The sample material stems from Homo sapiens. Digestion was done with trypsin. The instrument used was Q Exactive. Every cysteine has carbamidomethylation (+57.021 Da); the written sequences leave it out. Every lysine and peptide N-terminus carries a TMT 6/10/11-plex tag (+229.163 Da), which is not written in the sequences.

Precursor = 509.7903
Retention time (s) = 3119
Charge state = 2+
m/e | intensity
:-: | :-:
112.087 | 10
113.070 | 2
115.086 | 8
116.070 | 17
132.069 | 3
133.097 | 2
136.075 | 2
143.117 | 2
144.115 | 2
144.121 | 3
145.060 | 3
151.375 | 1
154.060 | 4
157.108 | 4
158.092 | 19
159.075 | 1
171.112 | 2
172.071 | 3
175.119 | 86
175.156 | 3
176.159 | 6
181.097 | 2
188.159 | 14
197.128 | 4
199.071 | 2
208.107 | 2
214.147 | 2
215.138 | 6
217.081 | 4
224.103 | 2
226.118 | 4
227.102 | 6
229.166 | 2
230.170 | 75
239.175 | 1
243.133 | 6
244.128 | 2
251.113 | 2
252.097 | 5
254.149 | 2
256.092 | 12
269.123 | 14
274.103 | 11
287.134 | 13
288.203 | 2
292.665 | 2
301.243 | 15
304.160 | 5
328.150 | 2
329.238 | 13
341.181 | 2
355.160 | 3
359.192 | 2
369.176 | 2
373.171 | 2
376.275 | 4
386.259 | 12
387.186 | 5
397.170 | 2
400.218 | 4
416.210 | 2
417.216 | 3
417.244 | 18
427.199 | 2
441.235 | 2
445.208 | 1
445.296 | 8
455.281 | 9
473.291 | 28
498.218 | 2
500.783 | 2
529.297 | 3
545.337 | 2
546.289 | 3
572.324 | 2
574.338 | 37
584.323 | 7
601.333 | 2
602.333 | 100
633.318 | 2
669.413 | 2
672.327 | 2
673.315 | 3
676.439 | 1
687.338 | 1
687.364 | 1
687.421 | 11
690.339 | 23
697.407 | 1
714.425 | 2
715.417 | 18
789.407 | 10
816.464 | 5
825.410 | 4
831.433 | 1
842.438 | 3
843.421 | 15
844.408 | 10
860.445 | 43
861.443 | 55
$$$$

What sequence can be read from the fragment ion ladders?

Converting the precursor at m/z 509.7903 (2+) to neutral mass gives 1017.566 Da.

y ladder from the C-terminus, baseline water + proton = 19.018:
y1 175.119: +156.101 = R
y2 304.160: +129.041 = E
y3 417.244: +113.084 = L/I
y4 546.289: +129.045 = E
y5 633.318: +87.029 = S
y6 690.339: +57.021 = G
Spacing between the final y ion and MH+: 328.23 = V with the terminal +229.16

From a start of one proton (1.007), the b ions read from the N-terminal end:
b1 329.238: +328.231 = V with the terminal +229.16
b2 386.259: +57.021 = G
b3 473.291: +87.032 = S
b4 602.333: +129.042 = E
b5 715.417: +113.084 = L/I
Difference between MH+ less water and the last b ion: 285.15 = perhaps E + R, or V + W (order unknown)

Match: VGSEIER, calculated mass 1017.566 Da. Telling L from I takes more than these masses.

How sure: 99%
Identified fragments: 112.087 = imm(R-NH3) | 145.060 = internal GS | 157.108 = y1-H2O | 158.092 = y1-NH3 | 175.119 = y1 | 199.071 = internal SE-H2O | 215.138 = internal EI-CO | 217.081 = internal SE | 230.170 = whole tag | 243.133 = internal EI | 256.092 = internal GSE-H2O | 274.103 = internal GSE | 287.134 = y2-NH3 | 301.243 = a1 | 304.160 = y2 | 329.238 = b1 | 386.259 = b2 | 387.186 = internal GSEI | 400.218 = y3-NH3 | 417.244 = y3 | 445.296 = a3 | 455.281 = b3-H2O | 473.291 = b3 | 500.783 = precursor-H2O 2+ | 546.289 = y4 | 574.338 = a4 | 584.323 = b4-H2O | 602.333 = b4 | 633.318 = y5 | 672.327 = y6-H2O | 673.315 = y6-NH3 | 687.421 = a5 | 690.339 = y6 | 697.407 = b5-H2O | 715.417 = b5